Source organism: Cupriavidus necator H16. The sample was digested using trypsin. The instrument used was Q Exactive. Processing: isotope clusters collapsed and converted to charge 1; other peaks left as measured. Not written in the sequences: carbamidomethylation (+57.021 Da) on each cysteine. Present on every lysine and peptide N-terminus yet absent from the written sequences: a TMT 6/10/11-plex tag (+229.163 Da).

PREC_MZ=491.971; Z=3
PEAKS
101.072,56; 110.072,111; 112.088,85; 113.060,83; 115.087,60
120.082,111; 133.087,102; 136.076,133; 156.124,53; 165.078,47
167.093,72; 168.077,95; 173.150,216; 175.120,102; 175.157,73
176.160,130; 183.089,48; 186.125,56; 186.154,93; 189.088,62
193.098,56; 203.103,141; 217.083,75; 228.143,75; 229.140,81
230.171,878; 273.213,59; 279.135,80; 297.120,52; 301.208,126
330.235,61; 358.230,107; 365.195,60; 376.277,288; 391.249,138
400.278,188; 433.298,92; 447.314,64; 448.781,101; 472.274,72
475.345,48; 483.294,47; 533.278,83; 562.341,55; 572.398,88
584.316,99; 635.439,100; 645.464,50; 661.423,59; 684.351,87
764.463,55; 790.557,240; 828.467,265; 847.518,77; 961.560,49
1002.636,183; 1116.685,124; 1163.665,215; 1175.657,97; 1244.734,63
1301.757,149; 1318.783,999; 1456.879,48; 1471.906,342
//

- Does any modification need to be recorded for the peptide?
  No, none to report.

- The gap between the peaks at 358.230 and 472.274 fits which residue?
  A residue mass of 114.043, that of asparagine (N), matches the observed gap of 114.044.

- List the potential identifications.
  QNPDKGK
Reliability: 98%

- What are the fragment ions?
  cleaved tag 230.171
y1 376.277
y3 790.557
y5 1002.636
y6 1116.685
b1 358.230
y2 433.298
b4 684.351
b2 472.274
a1 330.235
immonium Q 101.072

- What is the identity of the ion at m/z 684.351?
  m/z 684.351 represents b4, namely the first 4 residues (QNPD), charge 1+.

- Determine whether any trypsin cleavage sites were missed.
  1 (after K5).

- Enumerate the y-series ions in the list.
  y1, y2, y3, y5 and y6.